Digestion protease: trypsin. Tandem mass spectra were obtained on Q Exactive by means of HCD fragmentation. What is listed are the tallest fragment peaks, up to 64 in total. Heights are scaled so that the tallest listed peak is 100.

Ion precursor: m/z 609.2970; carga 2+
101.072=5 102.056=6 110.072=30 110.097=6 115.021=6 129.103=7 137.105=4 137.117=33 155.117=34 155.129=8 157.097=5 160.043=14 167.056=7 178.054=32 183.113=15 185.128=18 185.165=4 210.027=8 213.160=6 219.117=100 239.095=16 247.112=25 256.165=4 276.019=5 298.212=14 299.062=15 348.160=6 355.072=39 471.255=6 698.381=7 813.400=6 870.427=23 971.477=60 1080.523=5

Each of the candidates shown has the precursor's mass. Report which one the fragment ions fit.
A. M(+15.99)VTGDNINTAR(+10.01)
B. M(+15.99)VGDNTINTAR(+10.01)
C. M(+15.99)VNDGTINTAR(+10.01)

Final answer: A, M(+15.99)VTGDNINTAR(+10.01). b and y ions that find a matching peak: 9 for A, 5 for B and 5 for C.

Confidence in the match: 99%
Annotation:
  185.13 y(1)+
  256.17 y(2)+
  471.26 y(4)+
  698.38 y(6)+
  813.40 y(7)+
  870.43 y(8)+
  971.48 y(9)+
  247.11 b(2)+
  348.16 b(3)+
  183.11 b(2)-CH4SO+
  219.12 a(2)+